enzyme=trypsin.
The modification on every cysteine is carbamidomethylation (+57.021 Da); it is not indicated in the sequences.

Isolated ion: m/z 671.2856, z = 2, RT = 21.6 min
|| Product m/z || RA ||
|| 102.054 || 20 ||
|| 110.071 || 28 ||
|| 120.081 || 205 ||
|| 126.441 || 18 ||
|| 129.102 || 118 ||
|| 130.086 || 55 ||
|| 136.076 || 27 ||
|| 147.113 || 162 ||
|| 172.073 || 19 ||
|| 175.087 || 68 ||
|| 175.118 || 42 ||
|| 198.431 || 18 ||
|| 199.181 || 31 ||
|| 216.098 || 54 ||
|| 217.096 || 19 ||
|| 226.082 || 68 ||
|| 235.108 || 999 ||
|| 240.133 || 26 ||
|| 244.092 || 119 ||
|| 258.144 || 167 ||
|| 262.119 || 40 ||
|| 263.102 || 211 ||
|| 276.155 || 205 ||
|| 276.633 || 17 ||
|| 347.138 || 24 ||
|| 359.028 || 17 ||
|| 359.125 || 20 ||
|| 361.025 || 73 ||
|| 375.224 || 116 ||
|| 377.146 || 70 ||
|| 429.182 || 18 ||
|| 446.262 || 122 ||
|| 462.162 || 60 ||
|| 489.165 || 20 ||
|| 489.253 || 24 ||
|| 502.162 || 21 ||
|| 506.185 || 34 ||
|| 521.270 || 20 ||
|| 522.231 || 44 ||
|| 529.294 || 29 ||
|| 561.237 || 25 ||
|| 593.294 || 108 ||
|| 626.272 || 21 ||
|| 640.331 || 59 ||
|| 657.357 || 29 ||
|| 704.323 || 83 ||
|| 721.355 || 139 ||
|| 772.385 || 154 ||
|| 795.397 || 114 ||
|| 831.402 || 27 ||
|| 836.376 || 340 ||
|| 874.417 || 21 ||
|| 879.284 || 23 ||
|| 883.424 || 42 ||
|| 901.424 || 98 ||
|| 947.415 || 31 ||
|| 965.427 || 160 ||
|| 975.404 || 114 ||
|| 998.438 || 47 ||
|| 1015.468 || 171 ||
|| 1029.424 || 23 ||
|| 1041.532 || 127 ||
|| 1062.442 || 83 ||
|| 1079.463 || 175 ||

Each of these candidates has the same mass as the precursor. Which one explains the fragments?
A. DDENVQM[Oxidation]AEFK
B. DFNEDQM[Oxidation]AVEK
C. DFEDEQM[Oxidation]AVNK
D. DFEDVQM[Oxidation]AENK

B fits best.

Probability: 99%
Explained peaks: 102.054 = E immonium, 120.081 = F immonium, 129.102 = y1-H2O, 130.086 = y1-NH3, 147.113 = y1, 216.098 = int NE-CO, 226.082 = int NE-H2O, 235.108 = a2, 244.092 = int NE, 258.144 = y2-H2O, 262.119 = int FN, 263.102 = b2, 276.155 = y2, 347.138 = int QM[Oxidation]A, 375.224 = y3, 377.146 = b3, 446.262 = y4, 462.162 = int DQM[Oxidation]A, 489.165 = b4-NH3, 506.185 = b4, 529.294 = y5-CH4SO, 593.294 = y5, 657.357 = y6-CH4SO, 704.323 = y6-NH3, 721.355 = y6, 772.385 = y7-CH4SO, 836.376 = y7, 879.284 = b7-NH3, 901.424 = y8-CH4SO, 947.415 = y8-H2O, 965.427 = y8, 1015.468 = y9-CH4SO, 1062.442 = y9-NH3, 1079.463 = y9